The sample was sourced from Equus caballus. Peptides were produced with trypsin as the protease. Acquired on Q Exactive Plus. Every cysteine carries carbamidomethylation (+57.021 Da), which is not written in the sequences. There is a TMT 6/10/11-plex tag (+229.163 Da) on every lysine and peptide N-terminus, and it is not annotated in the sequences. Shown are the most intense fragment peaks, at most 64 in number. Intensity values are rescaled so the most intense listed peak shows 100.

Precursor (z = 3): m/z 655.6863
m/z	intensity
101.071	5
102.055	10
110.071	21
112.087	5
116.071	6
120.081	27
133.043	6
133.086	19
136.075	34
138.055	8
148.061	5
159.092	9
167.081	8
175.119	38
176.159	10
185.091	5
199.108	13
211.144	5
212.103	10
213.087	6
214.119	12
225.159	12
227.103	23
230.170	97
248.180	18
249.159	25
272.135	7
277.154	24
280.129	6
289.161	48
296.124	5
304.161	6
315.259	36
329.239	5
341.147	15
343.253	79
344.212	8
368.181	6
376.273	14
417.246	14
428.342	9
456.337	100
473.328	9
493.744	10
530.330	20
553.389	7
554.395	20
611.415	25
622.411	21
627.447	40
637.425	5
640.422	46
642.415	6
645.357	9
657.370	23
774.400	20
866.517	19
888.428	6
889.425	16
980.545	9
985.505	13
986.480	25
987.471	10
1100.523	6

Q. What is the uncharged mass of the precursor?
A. Neutral mass: 1964.037 Da; formula: (m/z − 1.00728) × 3.

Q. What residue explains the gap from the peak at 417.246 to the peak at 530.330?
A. The spacing of 113.084 matches leucine or isoleucine (L/I), whose residue mass is 113.084.

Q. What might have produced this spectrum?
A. IIPSPENPNEDILER, 0.99

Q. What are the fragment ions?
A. 456.337 = b2, 230.170 = intact tag, 343.253 = b1, 640.422 = b4, 175.119 = y1, 315.259 = a1, 622.411 = b4-H2O, 530.330 = y4, 774.400 = y6, 866.517 = b6, 341.147 = internal PEN, 417.246 = y3, 985.505 = y8, 102.055 = imm(E), 645.357 = y5, 428.342 = a2, 980.545 = b7, 553.389 = b3, 888.428 = y7, 304.161 = y2, 112.087 = imm(R-NH3)